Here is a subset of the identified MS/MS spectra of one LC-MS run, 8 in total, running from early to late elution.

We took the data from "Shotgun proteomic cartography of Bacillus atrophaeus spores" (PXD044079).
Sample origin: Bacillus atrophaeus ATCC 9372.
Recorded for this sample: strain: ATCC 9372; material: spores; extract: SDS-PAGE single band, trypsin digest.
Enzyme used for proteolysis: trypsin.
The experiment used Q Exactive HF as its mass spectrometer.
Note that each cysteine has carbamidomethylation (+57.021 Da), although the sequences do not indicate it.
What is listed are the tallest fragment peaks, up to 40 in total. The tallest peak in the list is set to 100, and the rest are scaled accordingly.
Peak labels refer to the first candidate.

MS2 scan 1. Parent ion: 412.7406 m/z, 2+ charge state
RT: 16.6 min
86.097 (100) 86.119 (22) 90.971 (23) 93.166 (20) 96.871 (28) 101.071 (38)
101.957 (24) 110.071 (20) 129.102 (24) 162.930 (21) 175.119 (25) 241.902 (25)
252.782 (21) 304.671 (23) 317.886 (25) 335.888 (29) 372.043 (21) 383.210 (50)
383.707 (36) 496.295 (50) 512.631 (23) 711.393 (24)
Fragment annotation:
m/z 175.119: y1
m/z 383.210: y3
m/z 496.295: y4
m/z 711.393: y6
m/z 86.097: immonium L/I
m/z 101.071: immonium Q
m/z 110.071: immonium H
Best match: LSQLAHR
P(correct): 99%

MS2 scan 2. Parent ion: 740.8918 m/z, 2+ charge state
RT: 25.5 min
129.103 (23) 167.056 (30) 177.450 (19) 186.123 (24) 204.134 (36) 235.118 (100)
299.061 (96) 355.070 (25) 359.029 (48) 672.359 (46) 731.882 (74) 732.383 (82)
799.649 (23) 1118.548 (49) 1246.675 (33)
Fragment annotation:
m/z 204.134: y2
m/z 672.359: y13++
m/z 235.118: b2
m/z 129.103: y1-H2O
m/z 186.123: y2-H2O
m/z 731.882: p-H2O++
m/z 732.383: p-NH3++
Best match: HPKGQATISEIDGK
P(correct): 90%

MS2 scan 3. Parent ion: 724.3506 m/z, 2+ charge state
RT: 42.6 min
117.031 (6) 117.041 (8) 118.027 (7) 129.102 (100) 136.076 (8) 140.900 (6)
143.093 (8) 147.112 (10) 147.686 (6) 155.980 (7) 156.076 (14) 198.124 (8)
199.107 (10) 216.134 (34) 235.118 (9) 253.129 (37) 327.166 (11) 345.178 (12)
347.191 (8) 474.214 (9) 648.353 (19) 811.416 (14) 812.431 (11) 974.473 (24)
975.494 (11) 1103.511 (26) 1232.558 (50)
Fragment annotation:
m/z 147.112: y1
m/z 347.191: y3
m/z 648.353: y6
m/z 811.416: y7
m/z 974.473: y8
m/z 1103.511: y9
m/z 1232.558: y10
m/z 216.134: b2
m/z 345.178: b3
m/z 474.214: b4
m/z 129.102: y1-H2O
m/z 198.124: b2-H2O
m/z 199.107: b2-NH3
m/z 327.166: b3-H2O
m/z 136.076: immonium Y
Best match: SKEEYYSTLAEK
P(correct): 99%

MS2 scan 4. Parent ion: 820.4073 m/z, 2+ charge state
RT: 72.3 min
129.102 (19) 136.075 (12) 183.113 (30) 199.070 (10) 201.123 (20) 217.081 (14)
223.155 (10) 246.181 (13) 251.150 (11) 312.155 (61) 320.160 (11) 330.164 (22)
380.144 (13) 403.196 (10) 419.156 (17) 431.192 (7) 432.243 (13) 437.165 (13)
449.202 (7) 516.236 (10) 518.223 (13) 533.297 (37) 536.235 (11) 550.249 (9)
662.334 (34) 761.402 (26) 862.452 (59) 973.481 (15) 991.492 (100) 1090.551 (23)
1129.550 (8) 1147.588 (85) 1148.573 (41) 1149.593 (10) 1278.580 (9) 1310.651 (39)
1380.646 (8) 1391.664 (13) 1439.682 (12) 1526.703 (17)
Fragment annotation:
m/z 246.181: y2
m/z 432.243: y4
m/z 533.297: y5
m/z 662.334: y6
m/z 761.402: y7
m/z 862.452: y8
m/z 991.492: y9
m/z 1090.551: y10
m/z 1147.588: y11
m/z 1310.651: y12
m/z 1439.682: y13
m/z 1526.703: y14
m/z 201.123: b2
m/z 330.164: b3
m/z 550.249: b5
m/z 129.102: y1-H2O
m/z 973.481: y9-H2O
m/z 183.113: b2-H2O
m/z 312.155: b3-H2O
m/z 199.070: internal-SE-H2O
m/z 217.081: internal-SE
m/z 320.160: internal-YGV
m/z 380.144: internal-SEY
m/z 437.165: internal-SEYG
m/z 449.202: internal-EYGV
m/z 136.075: immonium Y
Best match: ISEYGVETVETGEVK
P(correct): 99%

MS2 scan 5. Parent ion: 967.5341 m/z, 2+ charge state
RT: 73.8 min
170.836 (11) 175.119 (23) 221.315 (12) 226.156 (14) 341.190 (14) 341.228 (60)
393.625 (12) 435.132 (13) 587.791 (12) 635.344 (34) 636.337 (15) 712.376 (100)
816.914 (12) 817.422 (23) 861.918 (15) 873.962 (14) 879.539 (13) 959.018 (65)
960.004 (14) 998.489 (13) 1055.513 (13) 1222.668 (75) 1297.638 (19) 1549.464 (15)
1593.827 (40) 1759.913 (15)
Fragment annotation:
m/z 175.119: y1
m/z 712.376: y5
m/z 1055.513: y8
m/z 1593.827: y13
m/z 341.228: b3
m/z 879.539: b8
m/z 1222.668: b11
m/z 1759.913: b15
m/z 959.018: p-NH3++
Best match: ALRPIAKEEVDQYFVR
P(correct): 90%

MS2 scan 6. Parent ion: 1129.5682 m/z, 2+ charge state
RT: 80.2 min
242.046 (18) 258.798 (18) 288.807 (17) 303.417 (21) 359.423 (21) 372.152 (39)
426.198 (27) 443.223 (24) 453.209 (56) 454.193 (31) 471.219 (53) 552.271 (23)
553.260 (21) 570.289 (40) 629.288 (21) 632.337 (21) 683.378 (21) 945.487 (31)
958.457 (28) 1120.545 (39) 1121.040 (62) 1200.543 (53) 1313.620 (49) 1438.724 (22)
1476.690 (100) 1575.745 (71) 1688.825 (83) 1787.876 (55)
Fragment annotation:
m/z 1200.543: y10
m/z 1313.620: y11
m/z 1476.690: y12
m/z 1575.745: y13
m/z 1688.825: y14
m/z 1787.876: y15
m/z 372.152: b4
m/z 471.219: b5
m/z 570.289: b6
m/z 683.378: b7
m/z 945.487: b9
m/z 1438.724: b13
m/z 453.209: b5-H2O
m/z 454.193: b5-NH3
m/z 552.271: b6-H2O
m/z 553.260: b6-NH3
m/z 443.223: a5
m/z 1120.545: p-H2O++
m/z 1121.040: p-NH3++
Best match: EGANVVIVYLNEHKDAEETK
P(correct): 90%

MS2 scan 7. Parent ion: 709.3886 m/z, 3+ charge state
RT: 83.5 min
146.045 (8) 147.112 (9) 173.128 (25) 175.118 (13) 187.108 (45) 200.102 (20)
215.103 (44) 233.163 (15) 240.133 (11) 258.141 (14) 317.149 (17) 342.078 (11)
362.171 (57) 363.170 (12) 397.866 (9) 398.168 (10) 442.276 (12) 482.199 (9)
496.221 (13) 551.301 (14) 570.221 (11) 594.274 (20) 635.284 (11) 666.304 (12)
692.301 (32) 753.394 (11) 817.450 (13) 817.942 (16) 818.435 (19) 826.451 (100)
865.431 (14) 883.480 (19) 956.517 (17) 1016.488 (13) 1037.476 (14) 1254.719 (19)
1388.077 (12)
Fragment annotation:
m/z 147.112: y1
m/z 1254.719: y11
m/z 826.451: y15++
m/z 956.517: y17++
m/z 215.103: b2
m/z 362.171: b3
m/z 258.141: y2-NH3
m/z 817.450: y15-H2O++
m/z 817.942: y15-NH3++
m/z 187.108: a2
m/z 398.168: internal-PNGE
Best match: DVFLPNGEPLKEGDKLVQK
P(correct): 90%

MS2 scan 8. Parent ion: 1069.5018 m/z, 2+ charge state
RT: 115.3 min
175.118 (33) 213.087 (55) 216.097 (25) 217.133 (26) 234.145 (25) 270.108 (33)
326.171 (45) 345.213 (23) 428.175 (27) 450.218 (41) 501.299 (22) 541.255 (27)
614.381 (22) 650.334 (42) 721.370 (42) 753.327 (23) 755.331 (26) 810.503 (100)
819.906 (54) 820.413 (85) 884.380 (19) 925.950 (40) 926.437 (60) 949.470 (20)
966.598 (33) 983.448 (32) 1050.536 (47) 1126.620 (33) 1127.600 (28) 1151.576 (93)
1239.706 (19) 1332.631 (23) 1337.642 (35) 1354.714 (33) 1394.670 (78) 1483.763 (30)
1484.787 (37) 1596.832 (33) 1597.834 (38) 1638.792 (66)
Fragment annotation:
m/z 234.145: y2
m/z 450.218: y4
m/z 650.334: y6
m/z 721.370: y7
m/z 949.470: y9
m/z 1050.536: y10
m/z 1151.576: y11
m/z 1337.642: y12
m/z 1394.670: y13
m/z 1638.792: y15
m/z 819.906: y15++
m/z 925.950: y17++
m/z 270.108: b3-H2O
m/z 820.413: y15++ M+1
Best match: GTEPDPFGWTTEVASLSESK
P(correct): 99%